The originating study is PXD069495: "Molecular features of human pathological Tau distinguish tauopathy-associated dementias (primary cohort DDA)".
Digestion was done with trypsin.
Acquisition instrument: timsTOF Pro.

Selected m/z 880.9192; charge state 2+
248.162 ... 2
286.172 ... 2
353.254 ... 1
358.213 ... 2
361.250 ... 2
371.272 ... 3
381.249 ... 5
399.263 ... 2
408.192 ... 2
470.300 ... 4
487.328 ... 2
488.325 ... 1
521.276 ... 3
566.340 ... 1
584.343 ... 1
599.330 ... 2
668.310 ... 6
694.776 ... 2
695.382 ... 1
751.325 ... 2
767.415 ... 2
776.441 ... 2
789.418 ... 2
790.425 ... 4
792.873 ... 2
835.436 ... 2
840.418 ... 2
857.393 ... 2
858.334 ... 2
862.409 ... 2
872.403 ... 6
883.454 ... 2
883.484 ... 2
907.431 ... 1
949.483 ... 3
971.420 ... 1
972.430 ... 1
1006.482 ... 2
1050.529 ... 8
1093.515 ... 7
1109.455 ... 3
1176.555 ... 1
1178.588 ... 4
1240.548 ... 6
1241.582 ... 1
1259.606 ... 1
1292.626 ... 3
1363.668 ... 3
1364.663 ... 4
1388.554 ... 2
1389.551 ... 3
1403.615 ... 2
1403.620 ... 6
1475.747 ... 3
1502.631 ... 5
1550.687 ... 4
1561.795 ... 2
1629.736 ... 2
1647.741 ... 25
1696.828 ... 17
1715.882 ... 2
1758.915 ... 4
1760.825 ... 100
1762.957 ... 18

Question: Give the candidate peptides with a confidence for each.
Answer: IPFYM[Oxidation]STDC[Propionamide]ENLLK (0.99)

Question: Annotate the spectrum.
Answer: 487.33 y4+, 1006.48 y8+, 1093.52 y9+, 1240.55 y10+, 1403.62 y11+, 1550.69 y12+, 1647.74 y13+, 358.21 b3+, 521.28 b4+, 668.31 b5+, 971.42 b8+, 1388.55 b11+, 470.30 y4-NH3+, 1176.56 y10-CH4SO+, 1629.74 y13-H2O+, 872.40 prec-NH3++, 1760.83 prec+, 408.19 int PFY, 972.43 b8+ isotope

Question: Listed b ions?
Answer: b3, b4, b5, b8 and b11.

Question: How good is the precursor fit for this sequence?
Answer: With a calculated m/z of 880.9153, the error comes to +4.4 ppm.

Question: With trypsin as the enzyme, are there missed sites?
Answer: Missed sites: 0.